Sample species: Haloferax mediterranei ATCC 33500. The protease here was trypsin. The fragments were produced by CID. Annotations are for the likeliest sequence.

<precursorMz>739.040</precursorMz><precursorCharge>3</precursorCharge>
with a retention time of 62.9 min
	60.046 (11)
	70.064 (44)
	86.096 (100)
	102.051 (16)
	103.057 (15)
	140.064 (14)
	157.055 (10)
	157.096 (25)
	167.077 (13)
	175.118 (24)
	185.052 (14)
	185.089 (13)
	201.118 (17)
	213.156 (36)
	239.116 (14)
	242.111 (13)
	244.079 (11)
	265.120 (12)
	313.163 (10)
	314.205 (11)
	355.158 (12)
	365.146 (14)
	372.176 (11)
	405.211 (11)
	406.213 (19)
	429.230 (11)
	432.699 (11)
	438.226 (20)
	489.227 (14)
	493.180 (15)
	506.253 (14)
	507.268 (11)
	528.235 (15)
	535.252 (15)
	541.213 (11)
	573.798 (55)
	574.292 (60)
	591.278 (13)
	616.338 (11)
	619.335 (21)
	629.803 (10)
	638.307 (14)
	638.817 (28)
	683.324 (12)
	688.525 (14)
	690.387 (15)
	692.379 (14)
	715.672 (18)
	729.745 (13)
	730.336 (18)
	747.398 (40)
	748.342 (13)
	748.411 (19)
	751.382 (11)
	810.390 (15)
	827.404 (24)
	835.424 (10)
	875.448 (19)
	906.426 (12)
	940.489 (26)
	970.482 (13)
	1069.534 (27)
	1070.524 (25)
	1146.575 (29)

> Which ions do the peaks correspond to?
70.064 = imm. P, 86.096 = imm. L/I, 157.096 = PS-CO internal, 175.118 = y1, 185.089 = PS internal, 213.156 = b2, 314.205 = a3, 372.176 = LEE internal, 405.211 = y3, 429.230 = y8-H2O^2, 438.226 = y8^2, 489.227 = y4-NH3, 506.253 = y4, 528.235 = PSSQGA internal, 573.798 = y11^2, 619.335 = y5, 629.803 = y12-NH3^2, 638.307 = y12^2, 690.387 = y6, 747.398 = y7, 751.382 = y14^2, 810.390 = b7-NH3, 827.404 = b7, 875.448 = y8, 940.489 = b8, 1069.534 = b9, 1146.575 = y11

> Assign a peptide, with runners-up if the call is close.
VLEEENLIEPSSQGAITTER - almost certain

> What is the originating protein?
Transcriptional regulator (HFX_1141, I3R3P7), residues 50 to 69.

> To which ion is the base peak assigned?
m/z 86.096 is imm. L/I: the immonium ion of leucine or isoleucine.

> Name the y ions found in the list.
y1, y3, y4, y5, y6, y7, y8, y11, y12 and y14.

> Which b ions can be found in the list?
b2, b7, b8 and b9.